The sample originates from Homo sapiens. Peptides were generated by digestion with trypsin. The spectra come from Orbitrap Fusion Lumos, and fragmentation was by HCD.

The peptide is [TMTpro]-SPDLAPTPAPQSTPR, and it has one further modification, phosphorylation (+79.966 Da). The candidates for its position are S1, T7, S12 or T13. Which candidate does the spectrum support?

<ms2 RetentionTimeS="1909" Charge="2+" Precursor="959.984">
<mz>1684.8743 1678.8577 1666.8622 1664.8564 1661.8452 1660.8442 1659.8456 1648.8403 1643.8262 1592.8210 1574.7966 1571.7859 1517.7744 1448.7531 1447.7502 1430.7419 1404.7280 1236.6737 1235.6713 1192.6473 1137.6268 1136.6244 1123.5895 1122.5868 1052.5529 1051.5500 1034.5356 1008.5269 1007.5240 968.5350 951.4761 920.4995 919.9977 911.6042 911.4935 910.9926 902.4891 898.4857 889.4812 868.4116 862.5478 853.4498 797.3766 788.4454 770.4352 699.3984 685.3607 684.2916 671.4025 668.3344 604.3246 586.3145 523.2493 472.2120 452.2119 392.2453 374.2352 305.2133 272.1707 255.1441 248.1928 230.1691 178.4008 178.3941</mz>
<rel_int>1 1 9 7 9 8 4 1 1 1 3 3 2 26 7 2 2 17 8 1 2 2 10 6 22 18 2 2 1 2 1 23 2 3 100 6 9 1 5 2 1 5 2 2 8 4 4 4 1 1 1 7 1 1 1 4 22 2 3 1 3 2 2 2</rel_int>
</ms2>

The ion evidence from y10 at 1051.5500, y12 at 1235.6713 and y14 at 1447.7502 matches a modified S1 and not a modification on T7. With the modification on S1 there is a fit to y10 at 1051.5500, y12 at 1235.6713 and y14 at 1447.7502; with it on S12 there is not. y10 at 1051.5500, y12 at 1235.6713 and y14 at 1447.7502 can be matched with the modification on S1, but not with it on T13. Modified at S1: [TMTpro]-S[Phospho]PDLAPTPAPQSTPR.

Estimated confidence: very high, 99%
Fragment matches:
1052.5529,y10 isotope
1051.5500,y10
1235.6713,y12
770.4352,b5-H3PO4
586.3145,b3-H3PO4
1447.7502,y14
910.9926,parent-H3PO4++
1122.5868,y11
853.4498,y8
685.3607,y6
684.2916,b3
699.3984,b4-H3PO4
272.1707,y2
868.4116,b5
305.2133,tag ion
797.3766,b4
1137.6268,b9-H3PO4 isotope
1136.6244,b9-H3PO4
968.5350,b7-H3PO4
472.2120,b1
668.3344,y6-NH3
951.4761,parent-NH3++
255.1441,y2-NH3